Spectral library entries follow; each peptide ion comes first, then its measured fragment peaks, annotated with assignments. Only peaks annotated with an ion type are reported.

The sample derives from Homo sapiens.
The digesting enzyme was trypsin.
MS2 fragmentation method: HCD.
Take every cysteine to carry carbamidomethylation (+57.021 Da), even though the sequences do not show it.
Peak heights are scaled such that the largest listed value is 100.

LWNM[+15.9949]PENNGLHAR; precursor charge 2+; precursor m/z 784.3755
175.1192		9.70 (y1),
246.1563		12.24 (y2),
262.0858		16.32 (int NM[+15.9949]),
272.1763		7.59 (a2),
300.1710		17.82 (b2),
301.1299		3.81 (int WN),
383.2177		17.97 (y3),
414.2138		22.74 (b3),
448.1619		3.40 (int WNM[+15.9949]),
553.3208		9.20 (y5),
561.2493		20.83 (b4),
577.7717		2.43 (y10++),
634.7960		8.50 (y11++),
667.3628		8.75 (y6),
727.8318		3.25 (y12++),
752.3776		14.10 (precursor-CH4SO++),
775.3632		2.44 (precursor-H2O++),
781.4094		9.75 (y7),
910.4556		3.70 (y8),
990.4819		6.13 (y9-NH3),
1007.5021		100.00 (y9),
1090.5421		4.31 (y10-CH4SO),
1154.5376		7.43 (y10),
1204.5778		3.29 (y11-CH4SO),
1268.5850		7.35 (y11),
1322.6011		2.35 (b11)
Reliability: 99%

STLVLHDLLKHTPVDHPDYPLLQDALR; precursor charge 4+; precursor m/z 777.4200
101.0715		19.62 (immonium Q),
110.0718		100.00 (immonium H),
136.0758		38.26 (immonium Y),
158.0923		4.80 (y1-NH3),
169.1334		8.51 (int PV-CO),
171.0765		10.35 (b2-H2O),
171.1124		10.49 (int TP-CO),
175.1192		29.59 (y1),
183.1492		13.44 (int PL-CO),
185.0921		9.91 (int PD-CO),
185.1288		4.78 (int AL),
185.1651		9.82 (int LV-CO),
187.1441		8.69 (int TL-CO),
189.0876		16.35 (b2),
197.1283		8.04 (int PV),
199.1077		8.12 (int TP),
211.1446		9.01 (int PL),
213.0872		23.21 (int PD),
213.1599		5.22 (int LV),
215.1387		9.84 (int TL),
239.1145		4.74 (int HT),
251.1498		11.35 (int LH),
253.0928		12.04 (int HD),
284.1606		42.24 (b3-H2O),
302.1704		10.42 (b3),
359.2394		23.79 (y3),
366.1753		10.21 (int LHD),
401.2394		4.35 (b4),
602.3232		14.28 (y5),
710.3698		4.72 (y12-H2O++),
715.4105		17.86 (y6),
719.3787		5.02 (y12++),
766.4095		5.17 (b7),
828.4843		9.48 (y7),
874.9429		9.42 (y15++),
875.4484		12.77 (y15++ M+1),
925.5564		40.58 (y8),
1088.6100		19.43 (y9),
1300.6901		19.62 (y11)
Reliability: 99%

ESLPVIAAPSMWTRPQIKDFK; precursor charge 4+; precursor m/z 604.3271
101.0708		9.29 (immonium Q),
104.0526		10.29 (immonium M),
115.0862		11.41 (int AA-CO),
120.0804		39.14 (immonium F),
129.1016		23.43 (y1-H2O),
143.0807		9.34 (int AA),
147.1120		12.56 (y1),
157.0961		8.32 (int PS-CO),
159.0907		18.29 (immonium W),
169.1326		70.36 (int PV-CO),
173.1274		11.25 (int SL-CO),
183.1119		18.19 (int SL-H2O),
185.0915		13.20 (int PS),
185.1273		15.50 (int IA),
197.1274		62.70 (int PV),
199.0702		17.04 (b2-H2O),
201.1222		13.68 (int SL),
217.0799		9.38 (b2),
294.1793		52.10 (y2),
310.2113		17.94 (int LPV),
312.1545		12.18 (b3-H2O),
381.2482		15.54 (int PVIA),
409.2057		16.74 (y3),
452.2837		14.72 (int PVIAA),
508.2749		18.42 (b5-H2O),
526.2849		11.71 (b5),
545.2877		28.00 (y13+++),
545.6196		37.38 (y13+++ M+1),
566.8231		12.36 (y9++),
639.3719		11.11 (b6),
659.8646		29.44 (y10++),
716.3817		8.75 (y11-H2O++),
725.3824		18.49 (y11++),
768.8999		30.66 (y12++),
808.4171		8.51 (y13-H2O++),
808.9138		14.81 (y13-NH3++),
817.4247		100.00 (y13++),
852.9434		22.24 (y14++),
888.4618		35.62 (y15++),
945.0007		25.90 (y16++)
Reliability: 99%